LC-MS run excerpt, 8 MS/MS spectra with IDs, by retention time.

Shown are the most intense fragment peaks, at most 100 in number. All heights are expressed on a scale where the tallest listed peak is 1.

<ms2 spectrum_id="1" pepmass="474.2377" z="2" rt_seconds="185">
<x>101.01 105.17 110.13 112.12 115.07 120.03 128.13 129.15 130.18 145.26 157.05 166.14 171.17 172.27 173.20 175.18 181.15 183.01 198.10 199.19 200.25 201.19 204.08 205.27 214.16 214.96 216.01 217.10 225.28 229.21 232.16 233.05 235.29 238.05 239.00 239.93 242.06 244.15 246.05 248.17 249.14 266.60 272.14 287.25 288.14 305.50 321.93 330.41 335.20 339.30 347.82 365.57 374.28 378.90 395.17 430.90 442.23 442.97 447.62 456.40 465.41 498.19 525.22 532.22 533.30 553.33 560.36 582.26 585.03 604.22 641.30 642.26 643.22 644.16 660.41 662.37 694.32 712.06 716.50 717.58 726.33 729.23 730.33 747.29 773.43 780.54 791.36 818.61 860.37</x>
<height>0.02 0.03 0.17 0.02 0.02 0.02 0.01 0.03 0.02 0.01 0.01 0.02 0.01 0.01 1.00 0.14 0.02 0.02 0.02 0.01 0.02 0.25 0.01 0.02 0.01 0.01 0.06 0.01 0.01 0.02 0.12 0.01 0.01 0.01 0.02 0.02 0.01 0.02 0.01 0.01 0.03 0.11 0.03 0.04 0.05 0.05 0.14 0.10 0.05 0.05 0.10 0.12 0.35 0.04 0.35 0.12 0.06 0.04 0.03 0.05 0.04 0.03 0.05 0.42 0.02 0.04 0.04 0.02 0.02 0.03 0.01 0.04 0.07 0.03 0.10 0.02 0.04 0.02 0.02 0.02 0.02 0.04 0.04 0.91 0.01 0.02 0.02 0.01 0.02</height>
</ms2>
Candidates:
* SLSQHYGR: 0.99
Matched peaks: 110.13 is imm H | 173.20 is a2 | 175.18 is y1 | 201.19 is b2 | 232.16 is y2 | 266.60 is y4^2 | 288.14 is b3 | 374.28 is y6^2 | 395.17 is y3 | 430.90 is y7^2 | 532.22 is y4 | 533.30 is y4 isotope | 553.33 is b5 | 643.22 is y5-NH3 | 644.16 is y5-NH3 isotope | 660.41 is y5 | 747.29 is y6 | 860.37 is y7

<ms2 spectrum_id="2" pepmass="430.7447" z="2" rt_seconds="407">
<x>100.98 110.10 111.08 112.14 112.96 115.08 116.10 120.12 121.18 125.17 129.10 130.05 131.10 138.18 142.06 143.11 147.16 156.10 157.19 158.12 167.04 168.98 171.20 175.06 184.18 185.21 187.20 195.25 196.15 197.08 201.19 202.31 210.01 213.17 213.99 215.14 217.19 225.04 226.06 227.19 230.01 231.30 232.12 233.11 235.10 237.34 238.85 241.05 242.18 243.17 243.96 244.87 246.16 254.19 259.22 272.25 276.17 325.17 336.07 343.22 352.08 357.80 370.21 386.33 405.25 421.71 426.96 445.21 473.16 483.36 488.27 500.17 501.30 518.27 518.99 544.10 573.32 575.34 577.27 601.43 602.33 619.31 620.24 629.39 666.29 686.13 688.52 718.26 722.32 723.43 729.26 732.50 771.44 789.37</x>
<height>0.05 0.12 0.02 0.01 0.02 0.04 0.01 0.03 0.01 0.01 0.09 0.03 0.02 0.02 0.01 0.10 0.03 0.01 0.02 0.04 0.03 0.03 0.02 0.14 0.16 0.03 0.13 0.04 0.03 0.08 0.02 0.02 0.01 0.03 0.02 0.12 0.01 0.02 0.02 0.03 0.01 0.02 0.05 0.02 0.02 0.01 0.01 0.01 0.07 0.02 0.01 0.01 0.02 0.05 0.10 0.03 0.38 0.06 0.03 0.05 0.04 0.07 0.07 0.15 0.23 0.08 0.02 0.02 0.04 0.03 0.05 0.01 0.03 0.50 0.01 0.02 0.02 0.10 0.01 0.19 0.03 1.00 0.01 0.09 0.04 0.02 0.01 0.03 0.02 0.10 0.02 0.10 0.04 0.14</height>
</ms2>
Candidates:
* AGLTLETR: 0.99
Matched peaks: 100.98 is a2 | 129.10 is b2 | 157.19 is y1-H2O | 158.12 is y1-NH3 | 175.06 is y1 | 242.18 is b3 | 259.22 is y2-NH3 | 276.17 is y2 | 325.17 is b4-H2O | 343.22 is b4 | 386.33 is y7-H2O^2 | 405.25 is y3 | 421.71 is precursor-H2O^2 | 501.30 is y4-NH3 | 518.27 is y4 | 601.43 is y5-H2O | 619.31 is y5 | 620.24 is y5 isotope | 732.50 is y6 | 771.44 is y7-H2O | 789.37 is y7

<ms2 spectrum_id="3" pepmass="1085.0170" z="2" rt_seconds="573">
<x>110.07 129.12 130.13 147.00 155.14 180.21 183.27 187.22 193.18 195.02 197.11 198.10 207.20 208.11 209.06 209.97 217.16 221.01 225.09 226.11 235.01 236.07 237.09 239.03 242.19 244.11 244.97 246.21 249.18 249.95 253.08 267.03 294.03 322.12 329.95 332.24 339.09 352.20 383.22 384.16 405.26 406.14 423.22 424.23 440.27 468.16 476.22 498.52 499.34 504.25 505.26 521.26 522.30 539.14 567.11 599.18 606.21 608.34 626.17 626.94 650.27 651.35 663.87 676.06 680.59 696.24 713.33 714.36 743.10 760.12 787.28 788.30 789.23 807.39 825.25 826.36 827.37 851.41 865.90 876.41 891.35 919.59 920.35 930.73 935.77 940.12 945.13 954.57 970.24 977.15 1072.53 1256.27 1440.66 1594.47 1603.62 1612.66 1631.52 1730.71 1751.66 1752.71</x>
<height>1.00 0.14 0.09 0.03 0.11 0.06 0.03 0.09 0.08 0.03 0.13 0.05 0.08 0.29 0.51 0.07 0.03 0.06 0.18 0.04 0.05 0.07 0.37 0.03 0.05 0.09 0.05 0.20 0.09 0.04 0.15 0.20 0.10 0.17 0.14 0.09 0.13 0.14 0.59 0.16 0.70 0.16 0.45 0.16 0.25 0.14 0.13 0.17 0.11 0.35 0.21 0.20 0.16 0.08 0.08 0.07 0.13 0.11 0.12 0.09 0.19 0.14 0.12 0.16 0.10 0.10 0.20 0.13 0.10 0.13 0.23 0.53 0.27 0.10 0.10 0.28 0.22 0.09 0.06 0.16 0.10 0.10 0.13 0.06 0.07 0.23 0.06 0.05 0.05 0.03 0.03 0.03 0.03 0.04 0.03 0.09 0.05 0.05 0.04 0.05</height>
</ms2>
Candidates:
* QPLTVEHMYEDISQDHVK: 0.99
Matched peaks: 110.07 is imm H | 129.12 is y1-H2O | 147.00 is y1 | 208.11 is b2-H2O | 209.06 is b2-NH3 | 226.11 is b2 | 246.21 is y2 | 322.12 is b3-NH3 | 339.09 is b3 | 383.22 is y3 | 384.16 is y3 isotope | 423.22 is b4-NH3 | 424.23 is b4-NH3 isotope | 440.27 is b4 | 521.26 is b5-H2O | 608.34 is y5-H2O or y10-H2O^2 | 650.27 is b6-H2O | 696.24 is y6-NH3 | 713.33 is y6 | 788.30 is b7-NH3 | 789.23 is b7-NH3 isotope | 826.36 is y7 | 865.90 is y14^2

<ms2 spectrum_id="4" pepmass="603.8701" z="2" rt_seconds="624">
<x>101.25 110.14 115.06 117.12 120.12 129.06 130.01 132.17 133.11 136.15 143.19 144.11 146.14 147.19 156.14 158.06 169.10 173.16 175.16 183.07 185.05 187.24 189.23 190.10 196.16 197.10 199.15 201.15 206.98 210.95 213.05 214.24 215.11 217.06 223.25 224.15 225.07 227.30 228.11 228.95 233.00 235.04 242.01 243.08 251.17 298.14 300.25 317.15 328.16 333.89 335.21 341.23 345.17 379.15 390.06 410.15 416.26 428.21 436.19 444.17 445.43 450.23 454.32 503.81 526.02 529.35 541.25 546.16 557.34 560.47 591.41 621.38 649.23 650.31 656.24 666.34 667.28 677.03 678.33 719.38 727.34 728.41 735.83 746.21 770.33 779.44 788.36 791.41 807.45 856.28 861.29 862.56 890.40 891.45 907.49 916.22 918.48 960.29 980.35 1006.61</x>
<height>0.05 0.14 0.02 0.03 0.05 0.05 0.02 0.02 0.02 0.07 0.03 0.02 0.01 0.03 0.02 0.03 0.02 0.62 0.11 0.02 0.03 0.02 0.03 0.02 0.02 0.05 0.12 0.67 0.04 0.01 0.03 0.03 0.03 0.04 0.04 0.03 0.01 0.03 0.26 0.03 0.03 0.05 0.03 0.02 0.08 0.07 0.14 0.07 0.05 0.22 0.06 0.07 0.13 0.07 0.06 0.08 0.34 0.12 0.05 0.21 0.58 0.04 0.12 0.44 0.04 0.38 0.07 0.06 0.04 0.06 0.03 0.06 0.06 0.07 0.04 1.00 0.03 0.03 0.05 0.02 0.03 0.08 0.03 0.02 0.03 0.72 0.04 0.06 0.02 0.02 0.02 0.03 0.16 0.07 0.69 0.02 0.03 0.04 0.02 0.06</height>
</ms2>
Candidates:
* SLVQLHLAGLR: 0.99
Matched peaks: 110.14 is imm H | 158.06 is y1-NH3 | 173.16 is a2 | 175.16 is y1 | 183.07 is b2-H2O | 201.15 is b2 | 300.25 is b3 | 328.16 is y3-NH3 | 333.89 is y6^2 | 345.17 is y3 | 410.15 is b4-H2O | 416.26 is y4 | 428.21 is b4 | 454.32 is y8^2 | 503.81 is y9^2 | 529.35 is y5 | 541.25 is b5 | 666.34 is y6 | 667.28 is y6 isotope | 678.33 is b6 | 779.44 is y7 | 791.41 is b7 | 862.56 is b8 | 890.40 is y8-NH3 | 891.45 is y8-NH3 isotope | 907.49 is y8 | 1006.61 is y9

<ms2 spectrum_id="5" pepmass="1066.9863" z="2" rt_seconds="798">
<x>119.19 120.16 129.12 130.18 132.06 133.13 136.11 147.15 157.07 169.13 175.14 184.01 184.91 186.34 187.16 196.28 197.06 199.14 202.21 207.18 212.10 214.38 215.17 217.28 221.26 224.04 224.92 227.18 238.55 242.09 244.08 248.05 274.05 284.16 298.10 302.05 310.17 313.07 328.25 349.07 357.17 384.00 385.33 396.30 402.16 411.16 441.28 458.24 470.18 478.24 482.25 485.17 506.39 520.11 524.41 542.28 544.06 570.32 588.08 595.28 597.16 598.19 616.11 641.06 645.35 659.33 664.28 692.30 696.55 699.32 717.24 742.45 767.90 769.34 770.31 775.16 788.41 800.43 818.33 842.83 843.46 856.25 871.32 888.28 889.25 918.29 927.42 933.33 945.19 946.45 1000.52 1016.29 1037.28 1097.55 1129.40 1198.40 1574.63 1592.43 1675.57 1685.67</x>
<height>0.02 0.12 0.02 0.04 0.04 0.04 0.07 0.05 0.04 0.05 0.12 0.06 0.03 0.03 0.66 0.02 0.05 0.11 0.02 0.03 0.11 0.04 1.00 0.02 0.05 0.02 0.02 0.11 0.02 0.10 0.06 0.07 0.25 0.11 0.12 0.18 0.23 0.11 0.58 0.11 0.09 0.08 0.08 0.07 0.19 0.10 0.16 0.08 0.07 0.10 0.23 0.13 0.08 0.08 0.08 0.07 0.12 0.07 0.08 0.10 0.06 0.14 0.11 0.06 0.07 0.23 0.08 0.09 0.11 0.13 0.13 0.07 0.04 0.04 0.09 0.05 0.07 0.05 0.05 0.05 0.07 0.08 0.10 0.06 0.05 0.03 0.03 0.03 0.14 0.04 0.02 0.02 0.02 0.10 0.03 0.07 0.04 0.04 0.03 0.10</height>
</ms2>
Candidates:
* DWFPNTQDLAGNDQENIR: 0.90
Matched peaks: 120.16 is imm F | 157.07 is y1-H2O | 175.14 is y1 | 274.05 is a2 | 284.16 is b2-H2O | 302.05 is b2 | 402.16 is y3 | 659.33 is y5 | 842.83 is y15^2 | 871.32 is b7-H2O or y7-NH3 | 888.28 is y7 | 927.42 is y8-H2O | 1574.63 is a14

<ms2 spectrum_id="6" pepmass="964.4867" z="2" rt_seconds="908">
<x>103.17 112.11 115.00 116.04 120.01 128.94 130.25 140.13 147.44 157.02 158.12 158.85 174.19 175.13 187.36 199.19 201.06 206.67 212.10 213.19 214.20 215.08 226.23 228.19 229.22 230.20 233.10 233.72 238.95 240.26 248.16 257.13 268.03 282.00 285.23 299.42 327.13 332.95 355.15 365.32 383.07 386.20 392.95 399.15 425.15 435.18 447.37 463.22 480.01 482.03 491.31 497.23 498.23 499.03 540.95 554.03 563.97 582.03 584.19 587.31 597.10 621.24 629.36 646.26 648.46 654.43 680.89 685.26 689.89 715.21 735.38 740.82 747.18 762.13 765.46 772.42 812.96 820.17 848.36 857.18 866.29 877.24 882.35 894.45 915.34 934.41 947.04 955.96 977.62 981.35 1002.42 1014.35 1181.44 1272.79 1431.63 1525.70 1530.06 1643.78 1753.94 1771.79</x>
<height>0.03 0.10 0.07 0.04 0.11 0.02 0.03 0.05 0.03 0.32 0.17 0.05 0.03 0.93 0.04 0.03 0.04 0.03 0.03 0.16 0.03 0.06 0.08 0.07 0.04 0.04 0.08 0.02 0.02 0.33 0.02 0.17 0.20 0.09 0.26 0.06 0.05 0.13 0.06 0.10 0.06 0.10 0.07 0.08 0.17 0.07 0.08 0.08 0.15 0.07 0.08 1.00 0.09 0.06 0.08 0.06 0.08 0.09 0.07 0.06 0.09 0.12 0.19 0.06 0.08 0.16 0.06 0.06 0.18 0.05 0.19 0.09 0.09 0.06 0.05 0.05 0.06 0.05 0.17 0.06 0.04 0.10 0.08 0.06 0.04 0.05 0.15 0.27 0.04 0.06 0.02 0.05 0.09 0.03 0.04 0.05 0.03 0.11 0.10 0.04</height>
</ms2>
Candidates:
* RQPDSYFSVLNAFIDR: 0.99
Matched peaks: 120.01 is imm F | 157.02 is y1-H2O | 175.13 is y1 | 257.13 is a2 | 268.03 is b2-NH3 | 285.23 is b2 | 365.32 is b3-NH3 | 386.20 is y3-NH3 | 480.01 is b4-NH3 | 491.31 is b8^2 | 497.23 is b4 | 498.23 is b4 isotope | 540.95 is b9^2 | 584.19 is b5 | 621.24 is y5 | 654.43 is b11^2 | 689.89 is b12^2 | 735.38 is y6 | 747.18 is b6 | 848.36 is y7 | 866.29 is a7 | 877.24 is b7-NH3 | 894.45 is b7 | 981.35 is b8 | 1181.44 is y10 | 1431.63 is y12 | 1525.70 is b13 | 1643.78 is y14 | 1753.94 is b15 | 1771.79 is y15

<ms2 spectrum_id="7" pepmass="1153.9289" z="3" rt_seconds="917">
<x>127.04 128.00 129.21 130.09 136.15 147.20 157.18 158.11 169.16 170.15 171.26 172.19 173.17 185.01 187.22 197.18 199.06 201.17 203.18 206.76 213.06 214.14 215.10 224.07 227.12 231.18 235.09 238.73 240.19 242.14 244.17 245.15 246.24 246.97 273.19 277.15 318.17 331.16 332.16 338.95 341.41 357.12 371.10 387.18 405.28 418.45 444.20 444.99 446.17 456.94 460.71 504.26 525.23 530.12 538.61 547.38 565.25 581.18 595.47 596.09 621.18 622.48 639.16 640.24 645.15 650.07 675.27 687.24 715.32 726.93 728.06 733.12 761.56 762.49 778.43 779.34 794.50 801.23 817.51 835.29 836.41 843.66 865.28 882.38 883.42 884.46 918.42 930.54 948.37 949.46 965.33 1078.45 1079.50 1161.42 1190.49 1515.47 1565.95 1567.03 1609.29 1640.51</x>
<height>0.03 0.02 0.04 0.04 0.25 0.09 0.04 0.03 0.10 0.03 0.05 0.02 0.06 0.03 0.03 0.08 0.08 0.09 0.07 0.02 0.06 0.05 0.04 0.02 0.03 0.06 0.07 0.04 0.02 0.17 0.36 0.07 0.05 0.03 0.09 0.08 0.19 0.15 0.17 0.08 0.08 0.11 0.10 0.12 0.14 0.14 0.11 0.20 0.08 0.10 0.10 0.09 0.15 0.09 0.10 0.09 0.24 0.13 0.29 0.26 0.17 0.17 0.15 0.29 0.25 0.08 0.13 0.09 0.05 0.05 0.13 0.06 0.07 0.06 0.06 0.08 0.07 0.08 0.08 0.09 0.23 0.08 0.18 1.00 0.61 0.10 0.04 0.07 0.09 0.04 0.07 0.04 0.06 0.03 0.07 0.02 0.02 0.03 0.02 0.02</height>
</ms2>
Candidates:
* KGIFTGSSGLQIVYLSGTESLNEPVPGYSFSPK: 0.99
Matched peaks: 130.09 is y1-NH3 | 136.15 is imm Y | 147.20 is y1 | 227.12 is y2-NH3 | 244.17 is y2 | 331.16 is y3 | 418.45 is b9^2 | 538.61 is b11^2 | 547.38 is b5 | 565.25 is y5 | 595.47 is b12^2 | 645.15 is b13^2 | 778.43 is b8 | 817.51 is b16-H2O^2 or b9-H2O | 835.29 is b9 | 865.28 is y8-NH3 | 882.38 is y8 | 883.42 is y8 isotope | 930.54 is b10-H2O | 948.37 is y18^2 or b10 | 1078.45 is y10 | 1190.49 is y11-NH3

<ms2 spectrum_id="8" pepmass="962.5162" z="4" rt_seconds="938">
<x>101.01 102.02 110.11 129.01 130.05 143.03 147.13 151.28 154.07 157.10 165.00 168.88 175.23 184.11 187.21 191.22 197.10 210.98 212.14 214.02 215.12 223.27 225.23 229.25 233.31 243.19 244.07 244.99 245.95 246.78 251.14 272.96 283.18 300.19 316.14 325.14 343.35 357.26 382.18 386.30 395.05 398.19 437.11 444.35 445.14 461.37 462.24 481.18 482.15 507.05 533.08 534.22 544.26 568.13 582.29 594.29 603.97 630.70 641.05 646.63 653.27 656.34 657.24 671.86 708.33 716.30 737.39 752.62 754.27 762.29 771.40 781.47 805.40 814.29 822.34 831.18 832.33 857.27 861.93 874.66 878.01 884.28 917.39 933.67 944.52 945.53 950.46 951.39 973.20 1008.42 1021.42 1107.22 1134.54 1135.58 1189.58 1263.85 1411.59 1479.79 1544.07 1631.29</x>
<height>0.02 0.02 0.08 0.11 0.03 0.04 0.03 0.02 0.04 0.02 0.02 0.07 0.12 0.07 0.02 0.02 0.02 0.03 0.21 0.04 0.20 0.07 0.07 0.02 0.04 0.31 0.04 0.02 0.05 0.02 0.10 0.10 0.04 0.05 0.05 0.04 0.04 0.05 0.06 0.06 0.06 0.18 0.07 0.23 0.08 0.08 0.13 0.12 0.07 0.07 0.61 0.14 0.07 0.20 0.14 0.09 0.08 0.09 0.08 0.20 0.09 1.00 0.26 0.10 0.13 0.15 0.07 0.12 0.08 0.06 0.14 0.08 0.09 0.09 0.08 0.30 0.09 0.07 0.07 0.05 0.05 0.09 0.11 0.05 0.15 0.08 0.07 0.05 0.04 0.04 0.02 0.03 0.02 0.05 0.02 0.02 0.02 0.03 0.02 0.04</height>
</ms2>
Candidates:
* IELFGRPHNVQPNWITLGNQLDGIHLLDPDVVAR: 0.99
Matched peaks: 110.11 is imm H | 157.10 is y1-H2O | 175.23 is y1 | 215.12 is a2 | 225.23 is b2-H2O | 229.25 is y2-NH3 | 243.19 is b2 | 386.30 is y7^2 | 444.35 is y4 | 533.08 is b9^2 | 568.13 is y10^2 | 582.29 is b10^2 | 646.63 is b11^2 | 656.34 is y6 | 657.24 is y6 isotope | 716.30 is b6 | 771.40 is y7 | 831.18 is y15^2 | 950.46 is b8 | 951.39 is b8 isotope | 973.20 is y18^2

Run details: The proteins were cleaved with trypsin. Analysis was carried out on Orbitrap Fusion Lumos. The fragment scans are low resolution (about ±0.5 m/z).